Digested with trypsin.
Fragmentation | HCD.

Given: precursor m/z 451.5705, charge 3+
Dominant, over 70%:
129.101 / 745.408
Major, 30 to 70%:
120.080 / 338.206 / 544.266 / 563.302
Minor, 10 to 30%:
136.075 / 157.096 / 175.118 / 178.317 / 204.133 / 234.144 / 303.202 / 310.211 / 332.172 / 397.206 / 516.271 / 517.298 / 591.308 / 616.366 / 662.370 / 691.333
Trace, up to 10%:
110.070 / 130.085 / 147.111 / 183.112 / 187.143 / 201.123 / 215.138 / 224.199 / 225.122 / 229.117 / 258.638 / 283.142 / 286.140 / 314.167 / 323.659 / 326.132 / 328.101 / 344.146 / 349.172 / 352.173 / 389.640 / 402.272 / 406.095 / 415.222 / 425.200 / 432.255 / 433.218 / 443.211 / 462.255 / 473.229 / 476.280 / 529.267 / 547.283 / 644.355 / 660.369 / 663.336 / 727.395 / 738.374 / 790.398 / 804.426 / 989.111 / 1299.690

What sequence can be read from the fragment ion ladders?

For the precursor at m/z 451.5705 in charge state 3+, the neutral mass is 1351.690 Da.

y ladder, read from the C-terminal end, beginning with water plus a proton (19.018):
y1 147.111: +128.093 = K
y2 234.144: +87.033 = S
y3 349.172: +115.028 = D
y4 462.255: +113.083 = L/I
y5 563.302: +101.047 = T
y6 662.370: +99.068 = V
Going from the last y ion to the whole peptide (MH+): 690.33 = a gap, not read here

Starting from a proton (1.007), the b series reads from the N-terminus:
b 473.229: +472.222 = a gap, not read here
b 544.266: +71.037 = A
b 691.333: +147.067 = F
b 790.398: +99.065 = V

That gives [gap 472.222]AFVTLDSK; these steps do not settle the rest. L stands for leucine or isoleucine, which have the same mass.

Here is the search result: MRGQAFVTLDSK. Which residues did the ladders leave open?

472.222: MRGQ, 472.222 by calculation
Total: 1351.692 Da calculated, 1351.690 Da from the precursor.

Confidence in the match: 0.99
Fragment ions: 147.111 [y1], 234.144 [y2], 349.172 [y3], 462.255 [y4], 563.302 [y5], 662.370 [y6], 473.229 [b4], 544.266 [b5], 691.333 [b6], 790.398 [b7], 129.101 [y1-H2O], 130.085 [y1-NH3], 644.355 [y6-H2O], 516.271 [a5], 663.336 [a6], 120.080 [Imm-F]